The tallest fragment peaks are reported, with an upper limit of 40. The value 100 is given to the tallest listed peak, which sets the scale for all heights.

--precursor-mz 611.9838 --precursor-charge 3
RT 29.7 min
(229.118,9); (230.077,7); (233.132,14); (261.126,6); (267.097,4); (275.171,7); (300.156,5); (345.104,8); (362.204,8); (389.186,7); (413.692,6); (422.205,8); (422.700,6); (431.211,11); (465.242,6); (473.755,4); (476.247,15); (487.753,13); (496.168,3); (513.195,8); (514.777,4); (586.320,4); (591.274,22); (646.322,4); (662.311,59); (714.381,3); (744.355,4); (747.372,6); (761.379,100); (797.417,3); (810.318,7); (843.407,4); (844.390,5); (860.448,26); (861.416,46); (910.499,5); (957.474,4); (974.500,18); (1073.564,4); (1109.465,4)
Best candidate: M[+15.9949]IQKETNLVVADNSGAK
Certainty: 0.99
Next best: none found
Share of listed intensity explained: 85%
Bond coverage: 12 of 16
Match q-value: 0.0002
From protein: Large ribosomal subunit protein uL14 (rplN, Q8KAI2)
Location: 1-17
Taxon: Chlorobaculum tepidum
Neutral mass: 1832.930 Da
Residues the ladder does not order: M1-I2, K4-E5, G15-K17
Fragment assignments: 230.077 int(DN) | 233.132 a2 | 261.126 b2 | 275.171 y3 | 362.204 y4 | 389.186 b3 | 422.205 b7-18(2+) | 422.700 b7-17(2+) | 431.211 b7(2+) | 476.247 y5 | 487.753 b8(2+) | 591.274 y6 | 646.322 b5 | 662.311 y7 | 714.381 y14-18(2+) | 744.355 y8-17 | 747.372 b6 | 761.379 y8 | 797.417 b7-64 | 843.407 b7-18 | 844.390 b7-17 | 860.448 y9 | 861.416 b7 | 910.499 b8-64 | 957.474 b8-17 | 974.500 b8 | 1073.564 b9

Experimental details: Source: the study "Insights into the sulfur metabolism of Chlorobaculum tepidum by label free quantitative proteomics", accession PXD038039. Sample organism: Chlorobaculum tepidum TLS. Lysis in S-TRAP buffer, TCEP/IAA, S-TRAP digestion, C18 desalting; nanoLC (C18, 45 min gradient for globules, 180 min for cells) on Orbitrap Fusion Lumos, DDA, HCD. The sample: material: extracellular sulfur globules; time: 40 hours post incubation. Protein cleavage by trypsin. Tandem mass spectra were obtained by HCD.